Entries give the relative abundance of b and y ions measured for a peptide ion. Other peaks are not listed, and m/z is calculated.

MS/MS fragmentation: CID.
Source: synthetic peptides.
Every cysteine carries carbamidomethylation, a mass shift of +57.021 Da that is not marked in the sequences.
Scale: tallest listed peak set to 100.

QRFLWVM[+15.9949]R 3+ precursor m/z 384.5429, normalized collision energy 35
```
1. 421.223=100% [y3]
2. 366.203=55% [b5^2]
3. 322.154=47% [y2]
4. 545.319=35% [b4]
5. 304.155=31% [y4^2]
6. 607.302=29% [y4]
7. 415.737=24% [b6^2]
8. 211.115=18% [y3^2]
9. 273.163=14% [b4^2]
10. 360.697=12% [y5^2]
11. 432.235=12% [b3]
12. 731.399=10% [b5]
13. 175.119=4% [y1]
14. 512.281=4% [y7^2]
15. 285.167=2% [b2]
16. 434.231=2% [y6^2]
17. 489.255=2% [b7^2]
```

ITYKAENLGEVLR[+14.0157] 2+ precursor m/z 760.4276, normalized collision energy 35
```
1. 1014.558=100% [y9]
2. 653.362=95% [y11^2]
3. 943.521=48% [y8]
4. 571.830=40% [y10^2]
5. 587.351=40% [y5]
6. 703.886=30% [y12^2]
7. 700.435=29% [y6]
8. 814.478=29% [y7]
9. 577.334=16% [b5]
10. 933.504=15% [b8]
11. 706.377=13% [b6]
12. 401.287=11% [y3]
13. 820.420=10% [b7]
14. 1142.653=10% [y10]
15. 1331.721=10% [b12]
16. 530.330=9% [y4]
17. 506.297=7% [b4]
18. 1119.568=6% [b10]
19. 1218.636=6% [b11]
20. 990.525=5% [b9]
21. 1305.716=4% [y11]
22. 302.219=3% [y2]
23. 507.783=3% [y9^2]
24. 560.288=3% [b10^2]
25. 609.822=3% [b11^2]
26. 378.202=2% [b3]
27. 666.364=2% [b12^2]
28. 472.264=1% [y8^2]
```

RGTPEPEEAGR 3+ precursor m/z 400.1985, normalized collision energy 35
```
1. 329.661=100% [y6^2]
2. 541.273=47% [b5]
3. 271.140=12% [b5^2]
4. 658.315=11% [y6]
5. 432.220=9% [y4]
6. 384.188=7% [b7^2]
7. 448.709=5% [b8^2]
8. 303.178=4% [y3]
9. 315.178=4% [b3]
10. 232.140=3% [y2]
11. 484.228=3% [b9^2]
12. 206.619=2% [b4^2]
13. 561.263=2% [y5]
14. 319.666=1% [b6^2]
```

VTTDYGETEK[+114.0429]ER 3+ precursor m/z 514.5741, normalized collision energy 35
```
1. 671.299=100% [y10^2]
2. 721.823=19% [y11^2]
3. 201.123=11% [b2]
4. 563.262=10% [y8^2]
5. 620.776=8% [y9^2]
6. 388.698=7% [y5^2]
7. 481.731=5% [y7^2]
8. 546.299=5% [y3]
9. 304.162=3% [y2]
10. 675.342=3% [y4]
11. 776.390=3% [y5]
12. 417.198=2% [b4]
13. 766.325=2% [b7]
14. 175.119=1% [y1]
```

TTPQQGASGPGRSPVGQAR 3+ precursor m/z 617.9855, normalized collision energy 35
```
1. 825.427=100% [y17^2]
2. 648.842=10% [y14^2]
3. 584.813=7% [y12^2]
4. 712.871=7% [y15^2]
```

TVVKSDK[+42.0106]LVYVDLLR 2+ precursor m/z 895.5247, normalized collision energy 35
```
1. 1362.763=100% [y11]
2. 795.467=71% [y13^2]
3. 745.932=64% [y12^2]
4. 778.446=57% [y6]
5. 877.514=50% [y7]
6. 1160.704=33% [y9]
7. 1275.731=31% [y10]
8. 990.598=26% [y8]
9. 1012.604=25% [b9]
10. 401.287=20% [y3]
11. 516.314=15% [y4]
12. 1389.762=15% [b12]
13. 615.382=14% [y5]
14. 1490.858=14% [y12]
15. 800.451=12% [b7]
16. 1274.735=12% [b11]
17. 630.346=10% [b6]
18. 1175.667=10% [b10]
19. 913.535=7% [b8]
20. 515.319=6% [b5]
21. 1615.931=6% [b14]
22. 845.001=5% [y14^2]
23. 695.385=4% [b12^2]
24. 1589.926=4% [y13]
25. 300.192=3% [b3]
26. 808.469=3% [b14^2]
27. 428.287=2% [b4]
28. 1502.846=2% [b13]
29. 457.271=1% [b8^2]
30. 751.927=1% [b13^2]
```